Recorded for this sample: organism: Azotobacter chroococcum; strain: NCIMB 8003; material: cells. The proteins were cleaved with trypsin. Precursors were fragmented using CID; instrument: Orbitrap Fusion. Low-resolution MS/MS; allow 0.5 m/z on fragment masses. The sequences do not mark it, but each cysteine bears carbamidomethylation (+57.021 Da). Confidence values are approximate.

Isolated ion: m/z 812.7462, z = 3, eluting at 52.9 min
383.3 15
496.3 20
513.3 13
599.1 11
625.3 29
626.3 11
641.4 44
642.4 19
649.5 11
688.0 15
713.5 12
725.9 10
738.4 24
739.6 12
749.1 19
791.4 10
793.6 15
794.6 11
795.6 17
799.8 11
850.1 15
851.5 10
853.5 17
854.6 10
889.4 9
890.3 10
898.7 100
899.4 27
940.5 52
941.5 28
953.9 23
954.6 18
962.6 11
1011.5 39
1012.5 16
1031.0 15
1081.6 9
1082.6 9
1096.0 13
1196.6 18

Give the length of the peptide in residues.
22 residues.

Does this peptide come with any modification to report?
No, none.

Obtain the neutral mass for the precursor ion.
Taking the proton mass 1.00728 off the m/z and then multiplying by 3 gives 2435.217 Da.

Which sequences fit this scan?
MMIHQPLGGFQGQASDIEIHAR [99%]

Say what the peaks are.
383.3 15 y3
496.3 20 y4
513.3 13 b4
599.1 11 y11(2+)
625.3 29 y5
626.3 11 y5 iso1
641.4 44 b5
642.4 19 b5 iso1
649.5 11 b12(2+)
688.0 15 y19(3+)
713.5 12 b13(2+)
725.9 10 ?
738.4 24 y6
739.6 12 y6 iso1
749.1 19 b14(2+)
791.4 10 ?
793.6 15 y15(2+)
794.6 11 ?
795.6 17 ?
799.8 11 ?
850.1 15 y16(2+) or b16(2+)
851.5 10 b7
853.5 17 y7
854.6 10 y7 iso1
889.4 9 ?
890.3 10 ?
898.7 100 y17(2+)
899.4 27 ?
940.5 52 y8
941.5 28 y8 iso1
953.9 23 ?
954.6 18 ?
962.6 11 y18(2+)
1011.5 39 y9
1012.5 16 y9 iso1
1031.0 15 y19(2+)
1081.6 9 ?
1082.6 9 ?
1096.0 13 b20(2+)
1196.6 18 y11

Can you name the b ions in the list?
b4, b5, b7, b12, b13, b14 and b20.

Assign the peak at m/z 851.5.
For m/z 851.5, the assignment is b7: the first 7 residues (MMIHQPL), charge 1+.